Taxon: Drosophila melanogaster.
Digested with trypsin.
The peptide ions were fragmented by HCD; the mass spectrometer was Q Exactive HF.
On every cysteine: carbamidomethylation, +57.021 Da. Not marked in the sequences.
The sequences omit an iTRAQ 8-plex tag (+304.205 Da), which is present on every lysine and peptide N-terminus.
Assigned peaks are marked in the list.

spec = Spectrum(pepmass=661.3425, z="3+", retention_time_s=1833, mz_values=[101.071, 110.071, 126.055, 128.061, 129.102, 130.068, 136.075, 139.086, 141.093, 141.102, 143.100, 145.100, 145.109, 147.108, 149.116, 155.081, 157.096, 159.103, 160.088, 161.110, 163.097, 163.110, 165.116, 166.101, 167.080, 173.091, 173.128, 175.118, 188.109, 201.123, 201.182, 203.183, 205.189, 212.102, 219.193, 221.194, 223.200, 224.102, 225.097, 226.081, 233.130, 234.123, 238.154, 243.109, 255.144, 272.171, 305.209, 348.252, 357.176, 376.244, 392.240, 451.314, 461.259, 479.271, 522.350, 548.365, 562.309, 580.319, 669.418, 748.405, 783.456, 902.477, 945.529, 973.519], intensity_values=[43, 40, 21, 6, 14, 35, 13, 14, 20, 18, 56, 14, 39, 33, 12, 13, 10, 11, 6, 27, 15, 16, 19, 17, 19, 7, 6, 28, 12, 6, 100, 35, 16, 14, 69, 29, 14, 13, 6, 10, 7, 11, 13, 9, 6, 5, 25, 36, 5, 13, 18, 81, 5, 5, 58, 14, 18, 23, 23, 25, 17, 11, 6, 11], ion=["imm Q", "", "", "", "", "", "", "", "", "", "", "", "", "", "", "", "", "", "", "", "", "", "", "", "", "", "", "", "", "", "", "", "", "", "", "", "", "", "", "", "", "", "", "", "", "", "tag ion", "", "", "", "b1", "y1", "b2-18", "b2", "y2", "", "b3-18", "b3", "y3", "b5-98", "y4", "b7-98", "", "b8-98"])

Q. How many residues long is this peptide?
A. Peptide length = 13 residues.

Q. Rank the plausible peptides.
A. SSTVS(ph)PGAQNFAK, secure, 98%

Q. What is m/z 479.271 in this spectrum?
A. Peak m/z 479.271 -> b2: the first 2 residues (SS), charge 1+.